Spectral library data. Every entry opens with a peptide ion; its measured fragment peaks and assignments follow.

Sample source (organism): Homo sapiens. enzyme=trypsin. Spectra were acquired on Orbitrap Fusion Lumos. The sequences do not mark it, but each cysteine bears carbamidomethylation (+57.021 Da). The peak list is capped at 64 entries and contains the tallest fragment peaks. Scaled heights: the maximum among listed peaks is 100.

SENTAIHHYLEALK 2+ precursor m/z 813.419
129.103 / 22 y1-H2O
130.087 / 17 y1-NH3
147.113 / 43 y1
189.088 / 16 a2
216.098 / 10 internal NT
217.083 / 24 b2
260.198 / 32 y2
275.128 / 7 internal HH
287.136 / 6 internal NTA
331.127 / 11 b3
331.236 / 34 y3
414.164 / 13 b4-H2O
432.175 / 16 b4
460.280 / 17 y4
467.197 / 7
468.178 / 6
475.218 / 8 a5
485.202 / 35 b5-H2O
486.200 / 14
503.212 / 26 b5
505.779 / 11 y8²⁺
513.243 / 7
527.246 / 17 b9²⁺
570.291 / 6
573.363 / 14 y5
575.789 / 10
583.787 / 17 b10²⁺
597.839 / 9 y10²⁺
614.299 / 10
616.297 / 11 b6
634.311 / 6
648.311 / 55 b11²⁺
674.822 / 10 b12-H2O²⁺
675.323 / 10 b12-H2O²⁺+i
680.317 / 9
683.827 / 87 b12²⁺
696.868 / 6 y12-NH3²⁺
705.385 / 21 y12²⁺
725.363 / 8 a7
727.381 / 8
736.428 / 29 y6
740.368 / 12 b13²⁺
751.358 / 15
753.357 / 21 b7
775.390 / 6
775.904 / 7
804.413 / 15 precursor-H2O²⁺
804.915 / 26 precursor-NH3²⁺
836.439 / 6
862.425 / 9 a8
864.445 / 23
873.488 / 61 y7
890.418 / 26 b8
992.535 / 8 y8-H2O
1010.546 / 100 y8
1053.480 / 24 b9
1123.631 / 34 y9
1150.570 / 7
1166.560 / 16 b10
1194.667 / 25 y10
1295.623 / 33
1366.642 / 34 b12
1409.755 / 9 y12
1479.723 / 16 b13
Probability correct: 0.99